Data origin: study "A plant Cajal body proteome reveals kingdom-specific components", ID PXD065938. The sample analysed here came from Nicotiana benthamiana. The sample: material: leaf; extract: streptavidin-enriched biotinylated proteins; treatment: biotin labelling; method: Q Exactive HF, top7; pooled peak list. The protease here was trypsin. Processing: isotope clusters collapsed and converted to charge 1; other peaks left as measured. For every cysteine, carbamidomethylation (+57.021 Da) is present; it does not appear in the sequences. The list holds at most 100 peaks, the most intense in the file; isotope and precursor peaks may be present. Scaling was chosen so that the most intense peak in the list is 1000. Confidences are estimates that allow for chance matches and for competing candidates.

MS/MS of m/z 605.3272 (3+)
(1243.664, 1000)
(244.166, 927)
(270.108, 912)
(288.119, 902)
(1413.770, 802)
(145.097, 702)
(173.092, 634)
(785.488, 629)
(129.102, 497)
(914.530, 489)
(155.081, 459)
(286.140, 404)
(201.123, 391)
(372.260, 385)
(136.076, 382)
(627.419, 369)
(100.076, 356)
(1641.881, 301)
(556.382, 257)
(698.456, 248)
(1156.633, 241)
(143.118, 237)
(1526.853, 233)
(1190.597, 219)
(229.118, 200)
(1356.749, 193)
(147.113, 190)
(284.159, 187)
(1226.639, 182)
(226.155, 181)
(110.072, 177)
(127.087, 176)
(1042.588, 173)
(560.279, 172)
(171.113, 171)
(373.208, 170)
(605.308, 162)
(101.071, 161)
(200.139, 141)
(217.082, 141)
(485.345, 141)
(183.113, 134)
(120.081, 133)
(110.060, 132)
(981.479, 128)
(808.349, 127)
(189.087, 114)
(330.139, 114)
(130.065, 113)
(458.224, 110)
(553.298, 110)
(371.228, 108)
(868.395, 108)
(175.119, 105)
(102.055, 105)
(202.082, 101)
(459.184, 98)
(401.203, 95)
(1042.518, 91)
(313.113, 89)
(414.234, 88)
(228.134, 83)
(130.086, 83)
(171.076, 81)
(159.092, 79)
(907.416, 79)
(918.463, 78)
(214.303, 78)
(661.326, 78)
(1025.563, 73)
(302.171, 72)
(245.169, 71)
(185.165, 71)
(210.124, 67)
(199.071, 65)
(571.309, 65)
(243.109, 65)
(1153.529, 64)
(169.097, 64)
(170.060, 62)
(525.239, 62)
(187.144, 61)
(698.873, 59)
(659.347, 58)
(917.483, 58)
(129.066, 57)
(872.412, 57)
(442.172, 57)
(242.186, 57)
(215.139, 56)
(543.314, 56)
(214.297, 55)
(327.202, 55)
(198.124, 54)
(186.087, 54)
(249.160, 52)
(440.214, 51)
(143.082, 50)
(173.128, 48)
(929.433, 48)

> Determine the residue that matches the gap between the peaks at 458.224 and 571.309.
Taking the difference yields 113.085, in agreement with leucine or isoleucine (L/I), residue mass 113.084.

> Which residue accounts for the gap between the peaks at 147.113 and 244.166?
Subtraction gives 97.053, which matches the residue mass of proline (P) (97.053).

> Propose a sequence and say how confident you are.
ATDLGISNQESAAALKPK (0.99)

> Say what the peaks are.
101.071 (immonium Q); 102.055 (immonium E); 129.102 (y1-H2O); 130.086 (y1-NH3); 143.082 (AA internal); 143.118 (LG-CO internal); 145.097 (a2); 147.113 (y1); 155.081 (b2-H2O); 171.113 (LG internal); 173.092 (b2); 173.128 (IS-CO internal); 183.113 (IS-H2O internal); 189.087 (TD-CO internal); 199.071 (TD-H2O internal); 201.123 (IS internal); 202.082 (SN internal); 217.082 (TD internal); 226.155 (y2-H2O); 229.118 (DL internal); 242.186 (LK internal); 243.109 (NQ internal); 244.166 (y2); 245.169 (y2 isotope); 270.108 (b3-H2O); 286.140 (DLG internal); 288.119 (b3); 327.202 (AAAL internal); 330.139 (SNQ internal); 371.228 (LGIS internal); 372.260 (y3); 373.208 (a4); 401.203 (b4); 440.214 (b5-H2O); 458.224 (b5); 459.184 (SNQE internal); 485.345 (y4); 543.314 (a6); 553.298 (b6-H2O); 556.382 (y5); 571.309 (b6); 627.419 (y6); 698.456 (y7); 698.873 (y14-NH3++); 785.488 (y8); 914.530 (y9); 1025.563 (y10-NH3); 1042.588 (y10); 1156.633 (y11); 1226.639 (y12-NH3); 1243.664 (y12); 1356.749 (y13); 1413.770 (y14); 1526.853 (y15); 1641.881 (y16)

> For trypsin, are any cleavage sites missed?
The peptide contains none.